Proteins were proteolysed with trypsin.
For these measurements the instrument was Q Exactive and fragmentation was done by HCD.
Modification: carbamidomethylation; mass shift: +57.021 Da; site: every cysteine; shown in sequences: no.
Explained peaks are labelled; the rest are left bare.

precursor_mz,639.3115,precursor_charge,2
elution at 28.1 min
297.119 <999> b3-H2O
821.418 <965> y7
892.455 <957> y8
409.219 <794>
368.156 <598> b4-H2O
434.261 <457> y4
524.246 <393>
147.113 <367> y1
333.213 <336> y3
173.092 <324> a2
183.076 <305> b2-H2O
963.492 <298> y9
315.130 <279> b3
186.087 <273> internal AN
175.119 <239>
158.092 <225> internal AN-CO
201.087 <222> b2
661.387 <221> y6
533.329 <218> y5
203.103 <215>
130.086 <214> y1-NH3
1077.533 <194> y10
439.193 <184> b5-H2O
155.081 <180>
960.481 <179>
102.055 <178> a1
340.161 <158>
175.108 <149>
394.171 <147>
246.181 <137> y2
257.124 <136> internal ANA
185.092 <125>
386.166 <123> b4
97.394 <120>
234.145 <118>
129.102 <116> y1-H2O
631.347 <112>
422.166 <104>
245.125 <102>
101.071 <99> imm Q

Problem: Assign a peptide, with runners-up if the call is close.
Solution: EANAACQVTSVK (99%)

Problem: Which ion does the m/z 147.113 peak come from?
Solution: That's y1 at m/z 147.113, in other words the last residue (K), charge 1+.